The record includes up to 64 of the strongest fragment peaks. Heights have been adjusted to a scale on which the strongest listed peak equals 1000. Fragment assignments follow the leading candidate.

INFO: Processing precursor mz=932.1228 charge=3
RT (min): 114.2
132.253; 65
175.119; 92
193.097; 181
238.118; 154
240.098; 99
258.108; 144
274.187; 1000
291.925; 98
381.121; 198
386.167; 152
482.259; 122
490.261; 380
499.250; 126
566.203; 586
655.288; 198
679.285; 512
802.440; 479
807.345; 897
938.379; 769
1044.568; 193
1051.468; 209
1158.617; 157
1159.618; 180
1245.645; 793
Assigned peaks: 274.187 -> y2, 807.345 -> b6, 1245.645 -> y11, 938.379 -> b7, 566.203 -> b4, 679.285 -> b5, 802.440 -> y7, 490.261 -> y4, 1051.468 -> b8, 381.121 -> b2, 1044.568 -> y9, 193.097 -> a1, 1159.618 -> y10+i, 1158.617 -> y10, 386.167 -> int QEQ, 258.108 -> int QE, 499.250 -> int IQEQ, 240.098 -> int QE-H2O, 175.119 -> y1
Matches:
1. [Carbamidomethyl]-YC[Carbamidomethyl]GQLQMIQEQISNLEAQITDVR | fair, 75%
2. something unlisted | speculative, 25%
Observed mass: 2793.347 Da

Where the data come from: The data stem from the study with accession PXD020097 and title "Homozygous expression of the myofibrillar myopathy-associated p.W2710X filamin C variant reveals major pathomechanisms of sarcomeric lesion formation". Sample species: Mus musculus. Experimental condition: material: soleus muscle fiber sarcoplasm, laser-microdissected; extract: tryptic digest. Protease: trypsin. Measured on Q Exactive.